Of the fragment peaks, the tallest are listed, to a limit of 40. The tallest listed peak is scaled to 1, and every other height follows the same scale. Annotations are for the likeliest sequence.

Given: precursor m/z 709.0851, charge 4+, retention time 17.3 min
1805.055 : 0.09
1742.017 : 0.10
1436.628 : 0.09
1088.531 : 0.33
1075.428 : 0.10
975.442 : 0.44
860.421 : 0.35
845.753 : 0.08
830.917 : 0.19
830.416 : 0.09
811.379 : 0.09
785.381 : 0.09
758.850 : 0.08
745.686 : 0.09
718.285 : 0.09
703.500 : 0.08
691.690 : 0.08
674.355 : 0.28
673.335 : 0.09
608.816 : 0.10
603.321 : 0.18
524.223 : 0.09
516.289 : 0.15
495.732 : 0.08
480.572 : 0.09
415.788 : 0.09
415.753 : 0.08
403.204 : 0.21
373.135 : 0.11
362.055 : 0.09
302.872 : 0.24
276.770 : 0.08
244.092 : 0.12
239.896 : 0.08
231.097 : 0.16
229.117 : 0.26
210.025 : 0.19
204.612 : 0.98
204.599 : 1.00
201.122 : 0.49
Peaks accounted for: 403.204 -> y3, 516.289 -> y4, 603.321 -> y5, 674.355 -> y6, 860.421 -> y8, 975.442 -> y9, 1088.531 -> y10, 608.816 -> y11++, 830.416 -> y15++, 229.117 -> b2, 1075.428 -> b9, 785.381 -> y7-H2O, 201.122 -> a2, 231.097 -> int(TE), 244.092 -> int(EN), 373.135 -> int(ENE)
Peptide matches: {"VENEEGKC[Carbamidomethyl]EVTEVNKLDGEASINNR": 0.90}
Modifications: carbamidomethylation on C8
Precursor mass error: -2.9 ppm
Order taken from the database: V1-E2, N3-E9, T11-N14, G18-E19, N23-R25

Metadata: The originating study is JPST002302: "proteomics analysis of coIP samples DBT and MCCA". The sample under study is from Mus musculus. Sample details: treatment: anti-DBT antibody pull-down. Enzyme used for proteolysis: trypsin. Precursors were fragmented using HCD; instrument: Q Exactive.